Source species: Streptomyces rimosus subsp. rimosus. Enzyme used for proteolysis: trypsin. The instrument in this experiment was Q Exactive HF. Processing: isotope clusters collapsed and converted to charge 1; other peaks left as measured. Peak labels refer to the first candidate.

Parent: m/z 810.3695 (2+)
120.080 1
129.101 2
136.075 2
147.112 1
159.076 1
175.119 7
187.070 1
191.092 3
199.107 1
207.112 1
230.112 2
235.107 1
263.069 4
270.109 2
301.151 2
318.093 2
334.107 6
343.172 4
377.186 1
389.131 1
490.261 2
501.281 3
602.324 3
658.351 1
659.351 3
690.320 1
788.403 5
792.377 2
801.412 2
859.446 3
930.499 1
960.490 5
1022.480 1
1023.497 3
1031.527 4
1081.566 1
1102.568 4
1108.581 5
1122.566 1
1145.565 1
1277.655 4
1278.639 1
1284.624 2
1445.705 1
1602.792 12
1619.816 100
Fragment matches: y1 = 175.119, b3 = 318.093, b4 = 389.131, y5 = 501.281, y6 = 602.324, y7 = 788.403, y8 = 859.446, y9 = 960.490, y10 = 1031.527, y11 = 1102.568, y13-18 = 1284.624
Candidate: SDDAEAATAWTPATGR (99%)
Modifications: none; Monoisotopic mass: 1618.7223 Da; Backbone bonds with an ion: 10 of 15; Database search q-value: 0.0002; Protein's organism: Streptomyces rimosus; Neutral mass: 1618.724 Da; Order not fixed by the main ion series: S1-D3, P12-G15